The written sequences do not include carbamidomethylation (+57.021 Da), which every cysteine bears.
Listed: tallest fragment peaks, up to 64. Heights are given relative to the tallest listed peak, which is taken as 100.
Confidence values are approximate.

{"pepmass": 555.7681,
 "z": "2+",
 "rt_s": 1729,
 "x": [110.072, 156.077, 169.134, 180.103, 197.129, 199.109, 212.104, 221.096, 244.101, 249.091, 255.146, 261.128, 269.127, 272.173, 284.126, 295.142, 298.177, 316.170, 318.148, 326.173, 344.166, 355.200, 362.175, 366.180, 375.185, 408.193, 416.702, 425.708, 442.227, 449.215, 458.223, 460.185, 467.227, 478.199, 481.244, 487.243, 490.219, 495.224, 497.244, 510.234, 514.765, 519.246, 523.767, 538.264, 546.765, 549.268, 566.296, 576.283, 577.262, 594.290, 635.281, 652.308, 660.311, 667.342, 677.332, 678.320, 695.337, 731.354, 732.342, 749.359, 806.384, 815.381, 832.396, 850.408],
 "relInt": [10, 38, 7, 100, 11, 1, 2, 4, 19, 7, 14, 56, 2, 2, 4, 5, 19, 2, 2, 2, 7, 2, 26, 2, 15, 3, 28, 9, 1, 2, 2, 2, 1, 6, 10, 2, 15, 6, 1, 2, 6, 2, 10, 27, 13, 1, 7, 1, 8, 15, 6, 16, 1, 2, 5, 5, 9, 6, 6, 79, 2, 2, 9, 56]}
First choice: LM[Oxidation]TPNGPEVH, probability 99%
Modifications: oxidation on M2 | Formula: C47H75N13O16S | Mass error: +3.7 ppm | Intensity explained: 72% | Bonds covered: 7 of 9 | Measured neutral mass: 1109.522 Da | Residues whose order the peaks leave open: L1-M2, P7-E8
Explained peaks:
y1+ 156.077
y2+ 255.146
y4+ 481.244
y5+ 538.264
y6+ 652.308
y7+ 749.359
y7++ 375.185
y8+ 850.408
y8++ 425.708
b2+ 261.128
b3+ 362.175
y3-H2O+ 366.180
y6-NH3+ 635.281
y6-NH3++ 318.148
y7-H2O+ 731.354
y8-H2O+ 832.396
y8-H2O++ 416.702
y9-H2O++ 490.219
b2-CH4SO+ 197.129
b3-CH4SO+ 298.177
b3-H2O+ 344.166
b6-CH4SO+ 566.296
parent-CH4SO++ 523.767
parent-H2O++ 546.765
TP internal 199.109
PN internal 212.104
M[Oxidation]T-CO internal 221.096
M[Oxidation]T internal 249.091
PNG internal 269.127
GPE internal 284.126
PEV internal 326.173
M[Oxidation]TPN internal 460.185
PNGPE internal 495.224
PNGPEV internal 594.290
immonium H 110.072

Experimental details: Biological source: Homo sapiens. Fragmented by HCD.